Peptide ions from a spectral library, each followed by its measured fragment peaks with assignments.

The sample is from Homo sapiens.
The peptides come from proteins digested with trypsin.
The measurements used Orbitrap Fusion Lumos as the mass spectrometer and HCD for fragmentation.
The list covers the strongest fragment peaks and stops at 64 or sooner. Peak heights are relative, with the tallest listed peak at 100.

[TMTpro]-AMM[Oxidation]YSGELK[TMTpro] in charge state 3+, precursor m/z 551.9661
110.071 (rel. 6)
120.081 (rel. 2)
136.076 (rel. 51) (Y immonium)
141.066 (rel. 3)
145.061 (rel. 4) (internal SG)
159.076 (rel. 3) (internal GE-CO)
170.044 (rel. 3)
178.405 (rel. 37)
178.412 (rel. 22)
187.071 (rel. 7) (internal GE)
197.128 (rel. 4)
223.107 (rel. 5) (internal YS-CO)
230.170 (rel. 9)
233.180 (rel. 3)
251.102 (rel. 5) (internal YS)
274.103 (rel. 9) (internal SGE)
282.705 (rel. 3) (y2^2+)
290.113 (rel. 4)
305.214 (rel. 11) (cleaved tag)
323.225 (rel. 9)
327.667 (rel. 24)
348.256 (rel. 3) (a1)
363.202 (rel. 8)
376.251 (rel. 25) (b1)
388.288 (rel. 6)
406.718 (rel. 3)
411.710 (rel. 4)
418.298 (rel. 3)
420.716 (rel. 5)
440.221 (rel. 3)
443.710 (rel. 5)
449.226 (rel. 3)
450.317 (rel. 5)
451.320 (rel. 100) (y1)
452.715 (rel. 5)
453.253 (rel. 5)
458.223 (rel. 3)
472.221 (rel. 3)
479.297 (rel. 3) (a2)
481.225 (rel. 3)
506.289 (rel. 3)
507.292 (rel. 82) (b2)
524.324 (rel. 3)
562.334 (rel. 3)
564.404 (rel. 52) (y2)
590.329 (rel. 17) (b3-CH4SO)
653.324 (rel. 2)
654.327 (rel. 74) (b3)
675.436 (rel. 3) (y3-H2O)
693.447 (rel. 10) (y3)
725.398 (rel. 3)
732.458 (rel. 4) (y4-H2O)
750.468 (rel. 31) (y4)
753.393 (rel. 5) (b4-CH4SO)
789.395 (rel. 6) (a4)
817.390 (rel. 14) (b4)
819.490 (rel. 2) (y5-H2O)
837.500 (rel. 11) (y5)
840.425 (rel. 3) (b5-CH4SO)
904.423 (rel. 6) (b5)
961.444 (rel. 7) (b6)
1000.563 (rel. 4) (y6)
1026.487 (rel. 6) (b7-CH4SO)
1090.485 (rel. 9) (b7)
Reliability: almost certain, 99%

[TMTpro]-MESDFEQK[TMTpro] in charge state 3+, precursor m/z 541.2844
120.081 (rel. 59) (F immonium)
120.084 (rel. 2)
120.086 (rel. 1)
178.403 (rel. 3)
178.410 (rel. 13)
203.066 (rel. 2) (internal SD)
212.102 (rel. 2)
226.163 (rel. 2) (y1^2+)
230.170 (rel. 4)
233.180 (rel. 1)
235.107 (rel. 4)
240.097 (rel. 5)
249.123 (rel. 3) (internal FE-CO)
277.118 (rel. 5) (internal FE)
281.187 (rel. 9)
281.679 (rel. 10) (y2-NH3^2+)
283.152 (rel. 1)
290.193 (rel. 2) (y2^2+)
304.129 (rel. 2)
305.214 (rel. 8) (cleaved tag)
314.098 (rel. 1)
317.663 (rel. 1)
337.196 (rel. 6)
346.201 (rel. 1) (y3-NH3^2+)
388.288 (rel. 4)
408.260 (rel. 2) (a1)
436.255 (rel. 18) (b1)
450.317 (rel. 2)
451.320 (rel. 50) (y1)
461.305 (rel. 1)
537.303 (rel. 1) (a2)
561.368 (rel. 4) (y2-H2O)
562.352 (rel. 21) (y2-NH3)
565.297 (rel. 16) (b2)
566.346 (rel. 1)
579.378 (rel. 29) (y2)
624.335 (rel. 1) (a3)
634.319 (rel. 4) (b3-H2O)
652.329 (rel. 7) (b3)
673.384 (rel. 6)
690.410 (rel. 7) (y3-H2O)
691.398 (rel. 1) (y3-NH3)
695.372 (rel. 2)
708.421 (rel. 9) (y3)
749.346 (rel. 5) (b4-H2O)
766.354 (rel. 4)
767.356 (rel. 100) (b4)
886.430 (rel. 7) (a5)
914.425 (rel. 20) (b5)
1015.471 (rel. 2) (a6)
1043.467 (rel. 8) (b6)
Reliability: almost certain, 99%

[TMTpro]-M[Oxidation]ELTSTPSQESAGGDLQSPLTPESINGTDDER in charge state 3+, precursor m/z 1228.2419
138.055 (rel. 5)
157.097 (rel. 2)
178.405 (rel. 100)
178.412 (rel. 60)
178.416 (rel. 5)
204.086 (rel. 4)
211.143 (rel. 3)
230.170 (rel. 4)
304.161 (rel. 8) (y2)
305.214 (rel. 2) (cleaved tag)
312.191 (rel. 2) (internal PLT)
388.147 (rel. 3) (internal NGTD)
419.188 (rel. 2) (y3)
420.242 (rel. 4)
442.192 (rel. 2) (internal PSQE)
451.320 (rel. 6)
609.390 (rel. 5)
617.276 (rel. 3)
632.423 (rel. 2)
646.411 (rel. 3)
692.285 (rel. 4) (y6)
694.376 (rel. 4) (b3)
712.850 (rel. 2)
724.417 (rel. 2)
795.418 (rel. 2) (b4)
795.458 (rel. 2)
806.327 (rel. 5) (y7)
818.455 (rel. 2) (b5-CH4SO)
882.454 (rel. 4) (b5)
910.482 (rel. 3)
919.503 (rel. 3) (b6-CH4SO)
929.289 (rel. 2)
942.421 (rel. 2)
965.494 (rel. 7) (b6-H2O)
983.504 (rel. 12) (b6)
1006.439 (rel. 5) (y9)
1065.037 (rel. 2)
1114.499 (rel. 2)
1167.589 (rel. 2) (b8)
1171.627 (rel. 2)
1178.623 (rel. 17)
1194.593 (rel. 2)
1196.069 (rel. 3)
1196.570 (rel. 5)
1215.517 (rel. 2) (y11-NH3)
1219.565 (rel. 7)
1224.931 (rel. 2)
1232.538 (rel. 29) (y11)
1285.496 (rel. 4)
1298.558 (rel. 3)
1333.583 (rel. 6) (y12)
1399.581 (rel. 3)
1417.690 (rel. 2)
1424.693 (rel. 3) (b10)
1543.722 (rel. 12) (y14)
1582.741 (rel. 2)
1630.749 (rel. 5) (y15)
1661.677 (rel. 4)
1821.494 (rel. 7)
1847.745 (rel. 2)
1886.248 (rel. 2)
1886.454 (rel. 6)
1887.533 (rel. 2)
1887.751 (rel. 3)
Reliability: almost certain, 99%